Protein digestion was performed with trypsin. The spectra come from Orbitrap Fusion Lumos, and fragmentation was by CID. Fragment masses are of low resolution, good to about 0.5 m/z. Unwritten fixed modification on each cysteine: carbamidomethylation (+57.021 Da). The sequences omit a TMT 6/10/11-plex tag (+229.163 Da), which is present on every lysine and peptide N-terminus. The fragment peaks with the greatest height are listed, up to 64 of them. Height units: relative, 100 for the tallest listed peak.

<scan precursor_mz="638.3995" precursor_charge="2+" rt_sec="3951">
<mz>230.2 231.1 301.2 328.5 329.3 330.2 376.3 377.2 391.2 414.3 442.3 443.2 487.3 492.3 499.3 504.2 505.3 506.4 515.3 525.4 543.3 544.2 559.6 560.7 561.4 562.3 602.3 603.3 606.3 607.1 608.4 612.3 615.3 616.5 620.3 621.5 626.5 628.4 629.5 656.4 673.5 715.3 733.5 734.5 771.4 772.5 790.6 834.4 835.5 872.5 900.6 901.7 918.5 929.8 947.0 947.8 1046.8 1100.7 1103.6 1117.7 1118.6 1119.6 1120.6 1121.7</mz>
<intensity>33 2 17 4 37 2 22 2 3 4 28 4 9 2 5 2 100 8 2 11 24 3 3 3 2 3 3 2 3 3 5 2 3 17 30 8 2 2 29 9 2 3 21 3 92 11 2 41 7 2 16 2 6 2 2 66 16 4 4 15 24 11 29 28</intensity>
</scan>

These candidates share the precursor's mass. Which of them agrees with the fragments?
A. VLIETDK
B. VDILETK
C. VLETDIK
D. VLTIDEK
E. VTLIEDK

D, namely VLTIDEK. Count the b and y ions that match: 6 for A, 5 for B, 6 for C, 12 for D and 8 for E.

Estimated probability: 0.99
Marked peaks:
301.2,a1
329.3,b1
376.3,y1
377.2,y1 isotope
414.3,a2
442.3,b2
443.2,b2 isotope
487.3,y2-H2O
505.3,y2
506.4,y2 isotope
525.4,b3-H2O
543.3,b3
544.2,b3 isotope
602.3,y3-H2O
620.3,y3
621.5,y3 isotope
629.5,precursor-H2O++
656.4,b4
715.3,y4-H2O
733.5,y4
734.5,y4 isotope
771.4,b5
772.5,b5 isotope
834.4,y5
835.5,y5 isotope
900.6,b6
901.7,b6 isotope
947.8,y6